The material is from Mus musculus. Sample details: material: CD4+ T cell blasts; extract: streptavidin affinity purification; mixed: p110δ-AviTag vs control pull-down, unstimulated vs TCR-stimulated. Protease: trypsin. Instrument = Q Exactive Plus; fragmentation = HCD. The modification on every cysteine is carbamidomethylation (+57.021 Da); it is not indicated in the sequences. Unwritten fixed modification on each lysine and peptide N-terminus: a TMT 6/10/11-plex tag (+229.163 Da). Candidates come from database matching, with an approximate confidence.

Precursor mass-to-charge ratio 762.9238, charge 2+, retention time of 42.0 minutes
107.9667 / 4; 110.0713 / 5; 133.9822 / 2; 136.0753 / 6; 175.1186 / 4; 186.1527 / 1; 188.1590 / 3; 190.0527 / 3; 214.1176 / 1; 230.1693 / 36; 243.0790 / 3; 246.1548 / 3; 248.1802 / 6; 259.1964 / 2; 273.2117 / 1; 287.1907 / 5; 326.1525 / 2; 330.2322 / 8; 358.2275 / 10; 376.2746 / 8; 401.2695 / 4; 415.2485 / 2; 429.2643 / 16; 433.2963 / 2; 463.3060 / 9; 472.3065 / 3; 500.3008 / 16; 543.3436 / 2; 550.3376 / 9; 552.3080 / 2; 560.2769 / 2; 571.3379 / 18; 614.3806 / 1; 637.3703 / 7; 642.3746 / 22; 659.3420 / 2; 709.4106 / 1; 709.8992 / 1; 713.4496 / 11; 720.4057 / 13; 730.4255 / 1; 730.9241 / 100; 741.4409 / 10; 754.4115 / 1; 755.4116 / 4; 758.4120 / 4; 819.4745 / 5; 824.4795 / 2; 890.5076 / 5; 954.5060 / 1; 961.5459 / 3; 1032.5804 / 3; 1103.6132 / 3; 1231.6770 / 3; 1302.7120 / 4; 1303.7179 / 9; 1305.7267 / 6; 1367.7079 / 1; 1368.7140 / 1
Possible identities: {"GAAAAAVM[+15.9949]SSSK": 0.99}
Elemental formula: C58[13C]8H115N15[15N]2O21S | Theoretical neutral mass: 1523.8383 Da | Bond coverage: 11 of 11 | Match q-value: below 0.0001 | From protein: Histone deacetylase complex subunit SAP130 (Sap130, Q8BIH0) | Protein's organism: Mus musculus
Identified fragments: p-CH4SO++ (730.9241); tag ion (230.1693); b6 (642.3746); b5 (571.3379); b4 (500.3008); b3 (429.2643); y5-CH4SO (720.4057); a7 (713.4496); b2 (358.2275); b7 (741.4409); y3 (550.3376); y2 (463.3060); a2 (330.2322); y1 (376.2746); y4 (637.3703); y6-CH4SO (819.4745); b1 (287.1907); y7-CH4SO (890.5076); a3 (401.2695); y8-CH4SO (961.5459); a4 (472.3065); y9-CH4SO (1032.5804); a1 (259.1964); a5 (543.3436); b8-CH4SO (824.4795); a6 (614.3806); int AAA (214.1176); p-NH3++ (754.4115); y7 (954.5060)